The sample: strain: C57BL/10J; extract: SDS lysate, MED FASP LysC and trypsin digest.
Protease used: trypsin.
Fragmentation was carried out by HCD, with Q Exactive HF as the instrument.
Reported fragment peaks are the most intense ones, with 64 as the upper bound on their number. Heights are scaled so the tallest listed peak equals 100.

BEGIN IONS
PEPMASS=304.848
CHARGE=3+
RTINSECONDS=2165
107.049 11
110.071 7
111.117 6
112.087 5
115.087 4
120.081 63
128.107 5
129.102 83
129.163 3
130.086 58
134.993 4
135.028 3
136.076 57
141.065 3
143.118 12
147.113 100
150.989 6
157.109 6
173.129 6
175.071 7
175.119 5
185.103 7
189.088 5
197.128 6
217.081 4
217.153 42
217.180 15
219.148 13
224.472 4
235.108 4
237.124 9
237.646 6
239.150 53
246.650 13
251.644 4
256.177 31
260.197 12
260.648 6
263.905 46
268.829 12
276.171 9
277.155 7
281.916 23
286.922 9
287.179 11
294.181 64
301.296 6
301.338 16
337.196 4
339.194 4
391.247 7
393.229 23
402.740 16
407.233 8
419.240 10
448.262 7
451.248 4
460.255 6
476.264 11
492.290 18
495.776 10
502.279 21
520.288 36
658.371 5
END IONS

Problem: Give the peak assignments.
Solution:
147.11,y1 +K
294.18,y2 +F
197.13,y3 2+ +V
407.23,y6 2+ +RYT
256.18,b2 +VR
419.24,b3 +Y
520.29,b4 +T
260.65,b4 2+
129.10,y1-H2O
130.09,y1-NH3
276.17,y2-H2O
277.16,y2-NH3
239.15,b2-NH3
120.08,b2-NH3 2+
502.28,b4-H2O
251.64,b4-H2O 2+
391.25,a3
492.29,a4
112.09,Imm-R-NH3
136.08,Imm-Y

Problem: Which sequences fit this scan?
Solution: VRYTVFK - 0.99